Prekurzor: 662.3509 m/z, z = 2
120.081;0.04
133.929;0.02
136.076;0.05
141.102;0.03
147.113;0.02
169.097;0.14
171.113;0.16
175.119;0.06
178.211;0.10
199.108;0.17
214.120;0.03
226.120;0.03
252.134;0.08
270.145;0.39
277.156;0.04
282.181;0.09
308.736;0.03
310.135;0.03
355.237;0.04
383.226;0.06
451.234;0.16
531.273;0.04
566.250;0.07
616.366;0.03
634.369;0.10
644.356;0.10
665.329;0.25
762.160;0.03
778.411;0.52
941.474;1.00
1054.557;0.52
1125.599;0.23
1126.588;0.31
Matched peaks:
y1 +R 175.119
y3 +FE 451.234
y4 +D 566.250
y5 +V 665.329
y6 +L 778.411
y7 +Y 941.474
y8 +L 1054.557
y9 +A 1125.599
b2 +TP 199.108
b3 +A 270.145
b4 +L 383.226
b3-H2O 252.134
a2 171.113
a4 355.237
internal PA-CO 141.102
internal PA 169.097
internal LY 277.156
internal PAL 282.181
Imm-F 120.081
Imm-Y 136.076
Match: TPALYLVDFER 0.99
Mods: none; Chemical formula: C62H94N14O18; Precursor error: +0.1 ppm; Bond coverage: 8 of 10; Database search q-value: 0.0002; Protein's organism: Trichoplusia ni

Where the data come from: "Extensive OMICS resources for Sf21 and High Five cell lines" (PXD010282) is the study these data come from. Organisms in this study: Spodoptera frugiperda and Trichoplusia ni. The sample: strain: High Five; material: cells; extract: tryptic peptides, high pH reversed-phase prefractionated; method: MaxQuant Andromeda peak list, HCD FTMS. Enzymatic digestion was performed using trypsin. The software merged each recognised isotope cluster into one peak at charge 1.